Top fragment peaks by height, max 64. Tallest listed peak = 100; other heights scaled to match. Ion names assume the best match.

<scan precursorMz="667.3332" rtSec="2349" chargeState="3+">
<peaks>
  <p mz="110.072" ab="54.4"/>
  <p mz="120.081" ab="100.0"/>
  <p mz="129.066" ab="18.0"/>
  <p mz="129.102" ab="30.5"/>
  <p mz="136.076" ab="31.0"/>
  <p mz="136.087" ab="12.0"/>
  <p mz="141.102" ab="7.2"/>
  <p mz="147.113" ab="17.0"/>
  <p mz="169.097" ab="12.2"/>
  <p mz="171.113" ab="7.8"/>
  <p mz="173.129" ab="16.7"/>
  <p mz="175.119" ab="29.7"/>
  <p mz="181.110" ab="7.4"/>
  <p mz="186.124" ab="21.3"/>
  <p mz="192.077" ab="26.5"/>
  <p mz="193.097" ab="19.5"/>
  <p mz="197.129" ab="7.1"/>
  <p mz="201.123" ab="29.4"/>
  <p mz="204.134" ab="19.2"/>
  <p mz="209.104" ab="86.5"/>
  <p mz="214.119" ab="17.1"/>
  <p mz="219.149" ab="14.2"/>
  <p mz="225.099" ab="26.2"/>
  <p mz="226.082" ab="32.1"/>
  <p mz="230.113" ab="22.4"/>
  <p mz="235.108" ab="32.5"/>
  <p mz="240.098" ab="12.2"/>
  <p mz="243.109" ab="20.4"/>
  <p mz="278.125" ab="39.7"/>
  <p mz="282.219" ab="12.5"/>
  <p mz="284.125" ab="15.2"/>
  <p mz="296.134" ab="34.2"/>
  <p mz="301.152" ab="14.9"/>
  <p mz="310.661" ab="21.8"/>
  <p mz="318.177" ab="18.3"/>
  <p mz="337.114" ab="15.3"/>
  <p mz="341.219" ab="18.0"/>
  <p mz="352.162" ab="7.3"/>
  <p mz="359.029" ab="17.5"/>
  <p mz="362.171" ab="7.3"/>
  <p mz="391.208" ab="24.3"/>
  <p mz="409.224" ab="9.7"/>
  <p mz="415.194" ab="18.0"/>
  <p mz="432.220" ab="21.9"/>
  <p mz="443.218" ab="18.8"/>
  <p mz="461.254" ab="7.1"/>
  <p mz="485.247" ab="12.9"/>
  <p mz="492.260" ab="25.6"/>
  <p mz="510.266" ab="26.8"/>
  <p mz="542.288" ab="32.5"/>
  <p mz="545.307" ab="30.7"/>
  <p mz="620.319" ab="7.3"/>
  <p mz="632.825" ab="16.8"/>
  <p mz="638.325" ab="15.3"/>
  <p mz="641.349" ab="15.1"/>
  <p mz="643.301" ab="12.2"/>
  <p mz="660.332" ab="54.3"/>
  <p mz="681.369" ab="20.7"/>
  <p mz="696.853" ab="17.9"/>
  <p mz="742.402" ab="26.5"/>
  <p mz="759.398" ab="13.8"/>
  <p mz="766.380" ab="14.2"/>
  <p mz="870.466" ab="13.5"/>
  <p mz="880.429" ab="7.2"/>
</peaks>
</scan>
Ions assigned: 120.081 imm(F), 209.104 b2, 110.072 imm(H), 660.332 y6, 278.125 b3-H2O, 296.134 b3, 545.307 y5, 129.102 y1-H2O, 201.123 internal SI, 510.266 b5, 225.099 internal HS, 492.260 b5-H2O, 391.208 b4-H2O, 230.113 internal TQ, 432.220 y4, 310.661 b6-H2O(2+), 186.124 y2-H2O, 243.109 internal QN, 204.134 y2, 318.177 y3, 415.194 y4-NH3, 214.119 internal NV, 147.113 y1, 173.129 internal SI-CO, 638.325 b6, 301.152 y3-NH3, 766.380 b7, 759.398 y7, 643.301 y6-NH3, 409.224 b4, 181.110 a2, 362.171 internal VDF, 620.319 b6-H2O, 880.429 b8
Match: AHSITQQNVDFVDLNNGK
Estimated confidence: 99%
Modifications: none
Elemental formula: C85H134N26O30
Intensity explained: 63%
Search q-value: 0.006
Order not shown by the fragments: A1-H2, V9-F11

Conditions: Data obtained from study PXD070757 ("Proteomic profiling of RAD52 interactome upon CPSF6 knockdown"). Sample from Homo sapiens. Conditions of this sample: strain: HEK293T; material: cells; treatment: RAD52-FLAG bait; extract: anti-FLAG immunoprecipitation. Cleavage enzyme: trypsin. Spectra were recorded on Q Exactive using HCD fragmentation.